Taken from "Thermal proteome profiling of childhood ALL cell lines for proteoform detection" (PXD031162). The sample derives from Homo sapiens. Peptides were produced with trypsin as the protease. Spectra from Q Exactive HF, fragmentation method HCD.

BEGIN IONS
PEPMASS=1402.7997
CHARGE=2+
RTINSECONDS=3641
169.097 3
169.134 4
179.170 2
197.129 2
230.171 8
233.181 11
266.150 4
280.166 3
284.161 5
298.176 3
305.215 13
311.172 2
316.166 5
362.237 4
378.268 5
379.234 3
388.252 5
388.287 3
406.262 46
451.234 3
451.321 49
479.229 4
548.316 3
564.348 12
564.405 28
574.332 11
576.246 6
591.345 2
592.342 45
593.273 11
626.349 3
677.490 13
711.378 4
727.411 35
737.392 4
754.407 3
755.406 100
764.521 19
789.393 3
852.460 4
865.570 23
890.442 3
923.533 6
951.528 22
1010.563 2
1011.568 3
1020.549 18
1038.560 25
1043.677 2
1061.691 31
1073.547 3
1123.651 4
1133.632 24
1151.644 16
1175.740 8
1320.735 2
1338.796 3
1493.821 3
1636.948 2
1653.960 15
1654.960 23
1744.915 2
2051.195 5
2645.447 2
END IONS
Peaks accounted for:
m/z 169.10: int(PA)
m/z 169.13: int(PV-CO)
m/z 197.13: int(PV)
m/z 266.15: int(PVS-H2O)
m/z 280.17: int(SIP-H2O)
m/z 284.16: int(PVS)
m/z 298.18: int(SIP)
m/z 305.22: cleaved tag
m/z 311.17: int(NPV)
m/z 316.17: int(PAF)
m/z 378.27: a1
m/z 406.26: b1
m/z 451.32: y1
m/z 479.23: int(PAFY)
m/z 564.35: a2
m/z 564.41: y2
m/z 574.33: b2-H2O
m/z 592.34: b2
m/z 593.27: int(PAFYN)
m/z 677.49: y3
m/z 727.41: a3
m/z 737.39: b3-H2O
m/z 755.41: b3
m/z 764.52: y4
m/z 852.46: b4
m/z 865.57: y5
m/z 923.53: a5
m/z 951.53: b5
m/z 1010.56: a6
m/z 1011.57: a6 13C
m/z 1020.55: b6-H2O
m/z 1038.56: b6
m/z 1043.68: y7-H2O
m/z 1061.69: y7
m/z 1123.65: a7
m/z 1133.63: b7-H2O
m/z 1151.64: b7
m/z 1175.74: y8
m/z 1338.80: y9
m/z 1653.96: y12
m/z 1654.96: y12 13C
Match: (tmtpro)-TWYPVSIPAFYNPVTSLLK(tmtpro)
Confidence: 99%
Calculated mass: 2803.5810 Da | Precursor error: +1.4 ppm | Explained intensity: 88% | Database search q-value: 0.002 | Source protein: Ribosome biogenesis protein BMS1 homolog (BMS1, Q14692) | Protein positions: 1100-1118 | Organism: Homo sapiens | Neutral mass: 2803.585 Da | Order not shown by the fragments: P8-F10, P13-V14